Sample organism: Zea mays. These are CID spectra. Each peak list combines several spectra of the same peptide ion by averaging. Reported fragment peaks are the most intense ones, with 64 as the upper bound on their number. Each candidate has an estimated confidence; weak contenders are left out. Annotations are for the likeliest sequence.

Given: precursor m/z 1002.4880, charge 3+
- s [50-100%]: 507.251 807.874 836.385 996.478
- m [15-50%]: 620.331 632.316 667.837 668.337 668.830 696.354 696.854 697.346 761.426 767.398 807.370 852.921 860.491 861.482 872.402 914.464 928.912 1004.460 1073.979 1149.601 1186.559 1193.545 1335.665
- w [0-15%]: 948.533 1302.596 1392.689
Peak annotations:
mz,ion
507.251,y4
620.331,y5
668.337,b14 2+
668.830,b14 2+ M+1
696.854,b15 2+
697.346,b15 2+ M+1
761.426,b8
767.398,y6
807.370,y14 2+
852.921,b18 2+
860.491,b9
861.482,b9 M+1
914.464,y7
928.912,y17 2+
996.478,parent-H2O 3+
1149.601,b12
1186.559,y10
1193.545,b24 2+
1335.665,b14
1392.689,b15
Putative IDs:
  LVHTGPGVVSMAN(deam)AGPNTN(deam)GSQFFIC(cam)TVK, probability 0.45
  LVHTGPGVVSMANAGPN(deam)TN(deam)GSQFFIC(cam)TVK, probability 0.35
  LVHTGPGVVSMANAGPNTN(deam)GSQ(deam)FFIC(cam)TVK, probability 0.05